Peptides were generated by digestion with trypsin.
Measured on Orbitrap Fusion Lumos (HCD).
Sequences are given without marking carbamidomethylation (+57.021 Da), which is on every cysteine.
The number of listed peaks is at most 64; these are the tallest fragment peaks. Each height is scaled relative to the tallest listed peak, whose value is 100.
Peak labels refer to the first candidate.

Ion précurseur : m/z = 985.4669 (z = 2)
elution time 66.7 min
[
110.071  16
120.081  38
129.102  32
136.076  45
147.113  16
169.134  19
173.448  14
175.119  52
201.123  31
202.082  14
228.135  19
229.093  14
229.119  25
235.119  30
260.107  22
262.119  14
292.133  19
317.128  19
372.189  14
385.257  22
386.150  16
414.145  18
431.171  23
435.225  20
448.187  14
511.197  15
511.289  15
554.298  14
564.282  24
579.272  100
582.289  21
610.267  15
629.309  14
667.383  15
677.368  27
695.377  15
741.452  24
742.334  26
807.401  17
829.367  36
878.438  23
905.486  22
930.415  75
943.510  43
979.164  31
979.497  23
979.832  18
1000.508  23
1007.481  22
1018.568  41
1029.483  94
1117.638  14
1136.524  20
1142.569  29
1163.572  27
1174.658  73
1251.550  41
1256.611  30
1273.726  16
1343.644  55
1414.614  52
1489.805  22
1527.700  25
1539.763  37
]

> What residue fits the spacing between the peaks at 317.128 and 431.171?
The gap equals 114.043 and corresponds to asparagine (N), which has a residue mass of 114.043.

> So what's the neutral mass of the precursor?
The m/z less the proton mass (1.00728), all multiplied by 2, is 1968.919 Da.

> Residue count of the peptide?
Peptide length = 17 residues.

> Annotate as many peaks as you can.
120.081 is imm. F, 136.076 is imm. Y, 175.119 is y1, 317.128 is b3, 414.145 is b4-NH3, 431.171 is b4, 511.197 is b5-NH3, 511.289 is int(PVSNI), 579.272 is y4, 610.267 is b6-NH3, 742.334 is y5, 829.367 is y6, 930.415 is y7, 1029.483 is y8, 1142.569 is y9, 1256.611 is y10, 1343.644 is y11, 1539.763 is y13

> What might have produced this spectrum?
MANNPVSNIVTSYPFCR, firm

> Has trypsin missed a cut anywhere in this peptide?
Count: 0.

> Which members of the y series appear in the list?
y1, y4, y5, y6, y7, y8, y9, y10, y11 and y13.